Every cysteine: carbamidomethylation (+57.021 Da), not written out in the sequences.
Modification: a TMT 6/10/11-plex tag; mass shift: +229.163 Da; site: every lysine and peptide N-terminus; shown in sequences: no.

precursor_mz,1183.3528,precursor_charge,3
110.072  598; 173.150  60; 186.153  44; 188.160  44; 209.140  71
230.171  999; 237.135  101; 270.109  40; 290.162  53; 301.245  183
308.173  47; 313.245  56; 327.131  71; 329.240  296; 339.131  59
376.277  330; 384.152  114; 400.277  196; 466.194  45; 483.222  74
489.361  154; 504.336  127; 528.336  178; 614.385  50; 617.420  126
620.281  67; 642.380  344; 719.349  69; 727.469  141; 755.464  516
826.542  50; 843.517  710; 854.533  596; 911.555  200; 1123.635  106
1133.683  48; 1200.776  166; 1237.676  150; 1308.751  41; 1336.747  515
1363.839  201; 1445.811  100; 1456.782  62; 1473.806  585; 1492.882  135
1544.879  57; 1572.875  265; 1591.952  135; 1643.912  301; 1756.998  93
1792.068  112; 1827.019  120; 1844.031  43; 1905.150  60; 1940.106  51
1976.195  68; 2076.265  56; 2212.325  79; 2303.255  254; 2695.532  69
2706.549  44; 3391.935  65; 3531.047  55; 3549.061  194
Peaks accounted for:
376.277	y1
504.336	y2
617.420	y3
843.517	y5
1200.776	y6
1363.839	y7
1492.882	y8
1591.952	y9
1792.068	y11
1905.150	y12
1976.195	y13
2212.325	y15
329.240	b1
400.277	b2
528.336	b3
642.380	b4
755.464	b5
854.533	b6
911.555	b7
1123.635	b9
1237.676	b10
1336.747	b11
1473.806	b12
1572.875	b13
1643.912	b14
1756.998	b15
1844.031	b16
1456.782	b12-17
301.245	a1
614.385	a4
727.469	a5
826.542	a6
1308.751	a11
1445.811	a12
1544.879	a13
209.140	int(VH-28)
237.135	int(VH)
270.109	int(GPD)
308.173	int(HVA)
327.131	int(PDN)
384.152	int(GPDN)
110.072	imm H
230.171	cleaved tag
Sequence: VAQNLVGPDNVHVALSLVEYKPELQK (confidence 0.99)
Formula: C153[13C]12H270N37[15N]3O45; Theoretical neutral mass: 3547.0382 Da; Intensity explained: 85%; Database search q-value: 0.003; Taxon: Homo sapiens; Observed mass: 3547.037 Da; Residues the ladder does not order: P8-D9, P22-E23

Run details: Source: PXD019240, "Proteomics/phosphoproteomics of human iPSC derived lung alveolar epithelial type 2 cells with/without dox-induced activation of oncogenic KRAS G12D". The sample was prepared from Homo sapiens. Digestion: trypsin. Acquired on Q Exactive HF-X. Fragment peaks have been charge-reduced to 1+ wherever their charge could be determined.